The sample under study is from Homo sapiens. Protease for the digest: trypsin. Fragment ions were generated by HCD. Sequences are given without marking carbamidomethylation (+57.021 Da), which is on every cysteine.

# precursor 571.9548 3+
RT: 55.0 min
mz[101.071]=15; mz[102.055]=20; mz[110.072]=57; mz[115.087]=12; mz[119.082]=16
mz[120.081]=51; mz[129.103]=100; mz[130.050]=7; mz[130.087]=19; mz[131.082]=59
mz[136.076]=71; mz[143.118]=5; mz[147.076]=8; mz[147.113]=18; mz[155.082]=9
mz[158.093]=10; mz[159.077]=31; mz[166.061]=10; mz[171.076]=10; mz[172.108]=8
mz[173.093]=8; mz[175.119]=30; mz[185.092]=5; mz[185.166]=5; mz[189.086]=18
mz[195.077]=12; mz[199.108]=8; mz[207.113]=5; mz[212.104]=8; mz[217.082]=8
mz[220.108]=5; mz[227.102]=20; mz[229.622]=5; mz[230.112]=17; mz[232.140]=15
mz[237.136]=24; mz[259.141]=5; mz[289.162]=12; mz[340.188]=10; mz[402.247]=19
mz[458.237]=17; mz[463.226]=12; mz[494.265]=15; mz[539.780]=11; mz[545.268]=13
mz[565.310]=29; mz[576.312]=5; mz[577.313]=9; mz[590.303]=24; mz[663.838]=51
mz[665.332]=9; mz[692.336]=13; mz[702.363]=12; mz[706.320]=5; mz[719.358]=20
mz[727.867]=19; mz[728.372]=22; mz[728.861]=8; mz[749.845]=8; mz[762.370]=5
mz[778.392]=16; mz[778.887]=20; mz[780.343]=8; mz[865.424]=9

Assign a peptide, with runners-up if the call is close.
1. SATQFTGRYHYLGGR, probability 99%

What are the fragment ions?
y1 = 175.119 | y2 = 232.140 | y3 = 289.162 | y4 = 402.247 | y5 = 565.310 | y6 = 702.363 | y7 = 865.424 | y9(2+) = 539.780 | y10(2+) = 590.303 | y11(2+) = 663.838 | y12(2+) = 727.867 | y13(2+) = 778.392 | b2 = 159.077 | y1-NH3 = 158.093 | y12-NH3(2+) = 719.358 | a2 = 131.082 | internal AT-H2O = 155.082 | internal AT = 173.093 | internal TQ-H2O = 212.104 | internal TQ = 230.112 | Imm-Q = 101.071 | Imm-H = 110.072 | Imm-F = 120.081 | Imm-Y = 136.076 | y12(2+)+i = 728.372 | y13(2+)+i = 778.887